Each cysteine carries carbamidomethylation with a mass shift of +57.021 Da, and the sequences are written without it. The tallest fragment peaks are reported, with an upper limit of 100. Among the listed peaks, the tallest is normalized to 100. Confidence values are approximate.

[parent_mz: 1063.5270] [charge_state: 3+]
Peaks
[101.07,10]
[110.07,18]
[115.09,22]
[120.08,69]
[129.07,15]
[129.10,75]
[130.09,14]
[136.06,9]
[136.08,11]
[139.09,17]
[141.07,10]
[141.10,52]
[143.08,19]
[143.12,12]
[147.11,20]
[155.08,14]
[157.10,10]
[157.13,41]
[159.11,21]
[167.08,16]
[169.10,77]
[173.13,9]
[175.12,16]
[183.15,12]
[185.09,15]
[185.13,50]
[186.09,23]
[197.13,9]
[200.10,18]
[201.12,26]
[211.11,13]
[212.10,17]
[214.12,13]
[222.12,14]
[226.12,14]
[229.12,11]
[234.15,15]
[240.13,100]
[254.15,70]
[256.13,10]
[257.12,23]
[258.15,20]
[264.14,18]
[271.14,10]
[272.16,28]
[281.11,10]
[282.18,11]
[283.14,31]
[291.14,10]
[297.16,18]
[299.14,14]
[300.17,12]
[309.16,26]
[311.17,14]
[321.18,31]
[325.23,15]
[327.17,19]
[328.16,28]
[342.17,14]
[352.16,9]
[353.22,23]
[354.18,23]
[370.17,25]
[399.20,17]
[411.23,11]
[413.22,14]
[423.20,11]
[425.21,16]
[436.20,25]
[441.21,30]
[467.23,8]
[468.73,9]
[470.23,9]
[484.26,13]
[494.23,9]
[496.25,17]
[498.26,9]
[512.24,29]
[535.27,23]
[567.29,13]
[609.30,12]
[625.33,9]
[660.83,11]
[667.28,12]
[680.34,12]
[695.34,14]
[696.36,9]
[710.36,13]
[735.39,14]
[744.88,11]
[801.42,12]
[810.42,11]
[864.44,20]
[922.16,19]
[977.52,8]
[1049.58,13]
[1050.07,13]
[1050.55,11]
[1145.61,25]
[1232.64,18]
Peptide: EKS(+79.97)PPGYHDGRPVIMVLSPAIESIVDSSK (prob. 70%) / EKSPPGY(+79.97)HDGRPVIMVLSPAIESIVDSSK (prob. 20%)
Source protein: Uncharacterized protein (NCU07191, Q7RZ13); Residues: 640-668; Taxon: Neurospora crassa
Interpreted peaks (best match):
ion	m/z
imm H	110.07
y1-18	129.10
y1-17	130.09
imm Y	136.08
y1	147.11
y2	234.15
b2-18	240.13
int SPA	256.13
b2	258.15
int PAI	282.18
y3	321.18
b3-98	327.17
y4	436.20
int PAIES	498.26
y5	535.27
int PPGYHD	667.28
y7	735.39
y26^3+	922.16
y9	977.52
y20^2+	1049.58
y11	1145.61
y12	1232.64

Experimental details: Species of origin: Neurospora crassa. Sample details: strain: FGSC 2489; genotype: wild type; medium: Vogel's salts, pre-grown on 2% sucrose; treatment: D-xylose; dose: 2 mM; time: 2 minute; extract: IMAC phosphopeptide enrichment. Protease used: trypsin. Mass spectrometer: Q Exactive.